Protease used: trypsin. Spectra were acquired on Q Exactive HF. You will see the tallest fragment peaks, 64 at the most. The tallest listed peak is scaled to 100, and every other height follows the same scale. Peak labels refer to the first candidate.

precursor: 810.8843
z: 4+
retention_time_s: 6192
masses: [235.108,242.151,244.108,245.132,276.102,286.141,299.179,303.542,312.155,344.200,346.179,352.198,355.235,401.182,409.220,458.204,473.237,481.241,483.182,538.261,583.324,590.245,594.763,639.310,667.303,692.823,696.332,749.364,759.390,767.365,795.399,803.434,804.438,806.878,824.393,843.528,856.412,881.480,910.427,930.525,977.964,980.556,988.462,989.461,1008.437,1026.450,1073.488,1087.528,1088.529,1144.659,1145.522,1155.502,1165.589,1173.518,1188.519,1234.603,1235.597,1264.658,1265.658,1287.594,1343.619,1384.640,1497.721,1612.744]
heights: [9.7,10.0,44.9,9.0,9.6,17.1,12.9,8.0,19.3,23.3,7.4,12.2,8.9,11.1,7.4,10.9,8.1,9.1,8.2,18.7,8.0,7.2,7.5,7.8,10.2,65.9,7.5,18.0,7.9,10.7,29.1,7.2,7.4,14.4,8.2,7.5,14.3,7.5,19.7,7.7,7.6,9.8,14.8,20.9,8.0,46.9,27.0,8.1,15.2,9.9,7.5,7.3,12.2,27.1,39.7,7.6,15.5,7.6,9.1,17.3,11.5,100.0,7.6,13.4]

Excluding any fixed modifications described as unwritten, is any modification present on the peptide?
The answer is no.

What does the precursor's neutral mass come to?
That works out to 3239.508 Da: (m/z − 1.00728) × 4.

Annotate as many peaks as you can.
y3 +FSR	409.220
y5 +EE	667.303
y6 +K	795.399
y7 +D	910.427
y8 +Y	1073.488
y9 +D	1188.519
y9^2+	594.763
y10 +V	1287.594
y11 +P	1384.640
y11^2+	692.823
y12 +L	1497.721
y12^2+	749.364
y13 +D	1612.744
y13^2+	806.878
y14^2+ +V	856.412
y16^2+ +GW	977.964
b3 +TIH	352.198
b4 +E	481.241
b5 +G	538.261
b6 +T	639.310
b7 +G	696.332
b8 +A	767.365
b9 +G	824.393
b11 +SD	1026.450
b12 +F	1173.518
b14 +LG	1343.619
b11-H2O	1008.437
b12-H2O	1155.502
a12	1145.522
internal FS	235.108
internal GW	244.108
internal PVD	312.155
internal WVD	401.182
internal GWVD	458.204
internal PVDYD	590.245

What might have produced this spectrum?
{"TIHEGTGAGSDFLGWVDLPVDYDKEEFSR": "99%"}

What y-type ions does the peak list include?
y3, y5, y6, y7, y8, y9, y10, y11, y12, y13, y14 and y16.